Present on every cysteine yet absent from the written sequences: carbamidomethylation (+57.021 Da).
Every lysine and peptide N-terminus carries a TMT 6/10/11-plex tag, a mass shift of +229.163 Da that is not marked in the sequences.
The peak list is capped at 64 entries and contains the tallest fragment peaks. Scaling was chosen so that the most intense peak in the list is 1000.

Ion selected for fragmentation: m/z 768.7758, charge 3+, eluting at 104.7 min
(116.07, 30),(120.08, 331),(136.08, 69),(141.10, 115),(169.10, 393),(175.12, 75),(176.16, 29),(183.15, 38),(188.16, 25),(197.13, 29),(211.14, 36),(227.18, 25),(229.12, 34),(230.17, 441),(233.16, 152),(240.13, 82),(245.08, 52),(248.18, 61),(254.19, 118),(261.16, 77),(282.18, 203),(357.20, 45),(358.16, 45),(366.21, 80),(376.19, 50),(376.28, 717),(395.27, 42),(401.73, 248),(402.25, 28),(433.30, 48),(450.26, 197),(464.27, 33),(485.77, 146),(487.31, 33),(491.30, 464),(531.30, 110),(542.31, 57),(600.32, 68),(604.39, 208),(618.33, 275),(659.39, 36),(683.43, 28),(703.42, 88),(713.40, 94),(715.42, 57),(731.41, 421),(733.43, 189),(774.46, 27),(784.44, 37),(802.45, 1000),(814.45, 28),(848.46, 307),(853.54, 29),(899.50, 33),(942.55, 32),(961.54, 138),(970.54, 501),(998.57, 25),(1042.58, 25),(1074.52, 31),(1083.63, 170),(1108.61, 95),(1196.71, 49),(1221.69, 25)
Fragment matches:
376.28	y1
491.30	y2
604.39	y3
733.43	y4
848.46	y5
961.54	y6
1108.61	y7
1221.69	y8
402.25	b2
531.30	b3
618.33	b4
731.41	b5
802.45	b6
899.50	b7
970.54	b8
1083.63	b9
1196.71	b10
715.42	y4-H2O
600.32	b4-H2O
713.40	b5-H2O
784.44	b6-H2O
703.42	a5
774.46	a6
942.55	a8
141.10	internal AP-CO
169.10	internal AP
227.18	internal IL
229.12	internal ID
233.16	internal LF-CO
240.13	internal APA
245.08	internal DE
261.16	internal LF
282.18	internal IAP
358.16	internal IDE
376.19	internal FID
395.27	internal PAIL
120.08	imm F
230.17	tag ion
Possible sequences:
  TAESIAPAILFIDELDK | 0.99
Chemical formula: C100[13C]8H176N20[15N]2O32
Bonds covered: 15 of 16
Protein's organism: Synechococcus elongatus
Neutral mass: 2303.306 Da

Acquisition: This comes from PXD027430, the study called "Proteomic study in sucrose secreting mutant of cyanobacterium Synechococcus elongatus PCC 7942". Sample organism: Synechococcus elongatus PCC 7942 = FACHB-805. Sample conditions: strain: PCC 7942. Enzyme used for proteolysis: trypsin. Instrument for these spectra: Q Exactive HF.